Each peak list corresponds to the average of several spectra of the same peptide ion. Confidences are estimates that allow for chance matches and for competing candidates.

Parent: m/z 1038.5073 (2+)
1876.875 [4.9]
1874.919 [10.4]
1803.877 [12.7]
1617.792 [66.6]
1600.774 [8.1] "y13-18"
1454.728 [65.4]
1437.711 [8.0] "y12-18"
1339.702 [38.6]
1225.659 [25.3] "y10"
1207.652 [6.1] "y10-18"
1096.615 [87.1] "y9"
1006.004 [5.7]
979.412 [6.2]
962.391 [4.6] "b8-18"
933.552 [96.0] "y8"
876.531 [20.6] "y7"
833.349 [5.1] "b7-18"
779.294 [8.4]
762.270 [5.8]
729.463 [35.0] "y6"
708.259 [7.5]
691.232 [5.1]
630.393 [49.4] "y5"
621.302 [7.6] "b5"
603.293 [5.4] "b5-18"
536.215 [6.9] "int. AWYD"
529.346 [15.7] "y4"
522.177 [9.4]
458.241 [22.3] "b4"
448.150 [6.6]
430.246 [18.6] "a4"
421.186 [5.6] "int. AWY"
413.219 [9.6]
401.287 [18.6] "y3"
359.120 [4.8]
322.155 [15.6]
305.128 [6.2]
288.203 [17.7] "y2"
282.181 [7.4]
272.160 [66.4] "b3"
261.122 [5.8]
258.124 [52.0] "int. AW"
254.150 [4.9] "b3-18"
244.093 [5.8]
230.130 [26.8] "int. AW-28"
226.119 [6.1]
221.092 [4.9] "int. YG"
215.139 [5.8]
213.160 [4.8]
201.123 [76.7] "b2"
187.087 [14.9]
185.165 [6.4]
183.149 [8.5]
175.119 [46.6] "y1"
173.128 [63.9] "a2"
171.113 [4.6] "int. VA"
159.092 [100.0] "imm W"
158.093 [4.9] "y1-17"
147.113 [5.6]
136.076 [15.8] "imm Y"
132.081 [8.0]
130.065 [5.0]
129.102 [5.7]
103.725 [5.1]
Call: TVAWYDN[Deamidated]EYGFVTQLIR [near certain, 99%]
Chemical formula: C97H138N22O29 | Calculated mass: 2075.0000 Da | Order taken from the database: T1-V2, D6-N7

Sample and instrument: In terms of species, the sample is from Escherichia coli. Peptides were fragmented with HCD.